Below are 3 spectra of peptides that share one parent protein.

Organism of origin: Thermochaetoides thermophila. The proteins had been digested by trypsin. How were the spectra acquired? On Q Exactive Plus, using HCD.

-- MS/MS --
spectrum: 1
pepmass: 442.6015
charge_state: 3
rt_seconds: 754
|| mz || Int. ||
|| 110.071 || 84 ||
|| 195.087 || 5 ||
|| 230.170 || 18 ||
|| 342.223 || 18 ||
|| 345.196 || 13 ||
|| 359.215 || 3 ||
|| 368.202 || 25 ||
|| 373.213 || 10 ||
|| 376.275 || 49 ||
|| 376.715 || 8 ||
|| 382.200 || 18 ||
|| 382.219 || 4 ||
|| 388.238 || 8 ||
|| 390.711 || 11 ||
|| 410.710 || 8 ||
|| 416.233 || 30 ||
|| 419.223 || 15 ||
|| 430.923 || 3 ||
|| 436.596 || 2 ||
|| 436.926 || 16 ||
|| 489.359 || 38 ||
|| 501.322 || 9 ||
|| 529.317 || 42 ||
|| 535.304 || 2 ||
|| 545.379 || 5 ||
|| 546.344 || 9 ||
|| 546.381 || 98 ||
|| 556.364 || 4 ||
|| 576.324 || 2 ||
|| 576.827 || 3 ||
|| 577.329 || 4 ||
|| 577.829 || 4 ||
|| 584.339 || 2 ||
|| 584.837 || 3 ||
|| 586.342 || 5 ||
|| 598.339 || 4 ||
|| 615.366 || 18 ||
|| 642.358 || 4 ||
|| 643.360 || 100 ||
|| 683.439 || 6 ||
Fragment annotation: 110.071 immonium H | 195.087 int(HG) | 230.170 tag ion | 342.223 y4++ | 345.196 b1 | 376.275 y1 | 382.200 b5-NH3++ | 388.238 a2 | 390.711 b5++ | 410.710 b6-NH3++ | 416.233 b2 | 419.223 b6++ | 436.596 parent-H2O+++ | 436.926 parent-NH3+++ | 489.359 y2 | 501.322 a3 | 529.317 b3 | 546.381 y3 | 615.366 a4 | 643.360 b4 | 683.439 y4
Interpretation: [TMT6plex]-DALNHGLK[TMT6plex]
Assignment confidence: confident

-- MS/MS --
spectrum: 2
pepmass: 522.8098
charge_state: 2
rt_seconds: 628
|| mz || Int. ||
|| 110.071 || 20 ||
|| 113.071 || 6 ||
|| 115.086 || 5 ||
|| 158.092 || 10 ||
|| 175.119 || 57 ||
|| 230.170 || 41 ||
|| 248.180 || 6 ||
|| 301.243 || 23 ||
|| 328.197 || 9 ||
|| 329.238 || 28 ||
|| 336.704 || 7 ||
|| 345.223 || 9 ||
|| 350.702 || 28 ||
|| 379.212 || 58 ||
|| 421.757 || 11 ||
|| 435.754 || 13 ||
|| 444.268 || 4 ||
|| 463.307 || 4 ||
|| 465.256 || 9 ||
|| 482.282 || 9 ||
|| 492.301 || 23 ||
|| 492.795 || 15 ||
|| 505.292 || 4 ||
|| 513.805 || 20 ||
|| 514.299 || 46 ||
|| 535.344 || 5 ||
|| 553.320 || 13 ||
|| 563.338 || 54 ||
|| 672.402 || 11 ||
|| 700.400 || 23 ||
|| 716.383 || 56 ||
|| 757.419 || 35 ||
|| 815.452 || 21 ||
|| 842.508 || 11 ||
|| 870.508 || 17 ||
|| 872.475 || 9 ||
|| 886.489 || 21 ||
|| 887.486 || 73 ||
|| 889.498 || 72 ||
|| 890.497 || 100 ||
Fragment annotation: 110.071 immonium H | 158.092 y1-NH3 | 175.119 y1 | 230.170 tag ion | 301.243 a1 | 328.197 y3-NH3 | 329.238 b1 | 345.223 y3 | 350.702 b4++ | 379.212 b5++ | 435.754 b6++ | 465.256 y4-NH3 | 482.282 y4 | 492.301 b2 | 513.805 parent-H2O++ | 514.299 parent-NH3++ | 535.344 a3 | 553.320 y5 | 563.338 b3 | 672.402 a4 | 700.400 b4 | 716.383 y6 | 757.419 b5 | 842.508 a6 | 870.508 b6
Interpretation: [TMT6plex]-VYAHGLR
Assignment confidence: confident

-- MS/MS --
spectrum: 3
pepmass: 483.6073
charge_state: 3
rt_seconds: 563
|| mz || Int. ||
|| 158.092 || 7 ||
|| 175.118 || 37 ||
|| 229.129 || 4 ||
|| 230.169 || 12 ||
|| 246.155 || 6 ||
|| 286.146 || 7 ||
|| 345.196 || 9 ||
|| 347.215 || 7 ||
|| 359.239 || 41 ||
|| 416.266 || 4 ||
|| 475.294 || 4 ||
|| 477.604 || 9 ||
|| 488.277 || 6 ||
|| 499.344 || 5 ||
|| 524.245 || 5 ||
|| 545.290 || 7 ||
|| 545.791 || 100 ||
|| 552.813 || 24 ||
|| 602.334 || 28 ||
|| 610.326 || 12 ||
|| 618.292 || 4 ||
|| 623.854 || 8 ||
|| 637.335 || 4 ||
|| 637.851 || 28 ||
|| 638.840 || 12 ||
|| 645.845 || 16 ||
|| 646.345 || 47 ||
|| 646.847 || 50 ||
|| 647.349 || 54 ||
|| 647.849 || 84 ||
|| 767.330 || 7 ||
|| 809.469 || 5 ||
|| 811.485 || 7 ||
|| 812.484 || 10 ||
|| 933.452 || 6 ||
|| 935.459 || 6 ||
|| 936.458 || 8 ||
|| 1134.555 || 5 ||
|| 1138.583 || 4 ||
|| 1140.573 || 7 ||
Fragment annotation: 158.092 y1-NH3 | 175.118 y1 | 229.129 y2-NH3 | 230.169 tag ion | 246.155 y2 | 345.196 b1 | 359.239 y3 | 416.266 y5++ | 477.604 parent-H2O+++ | 488.277 b5++ | 545.791 b6++ | 552.813 y8++ | 602.334 b7++ | 618.292 b4 | 637.851 b8++
Interpretation: [TMT6plex]-DGSEK[TMT6plex]DLAR
Assignment confidence: confident

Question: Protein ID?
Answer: Aconitate hydratase, mitochondrial (CTHT_0048840, G0SB45, Chaetomium thermophilum).

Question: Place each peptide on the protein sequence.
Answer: DGSEKDLAR (140-148), VYAHGLR (305-311), DALNHGLK (386-393).

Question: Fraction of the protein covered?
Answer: The covered part amounts to 24 of 764 residues (3%).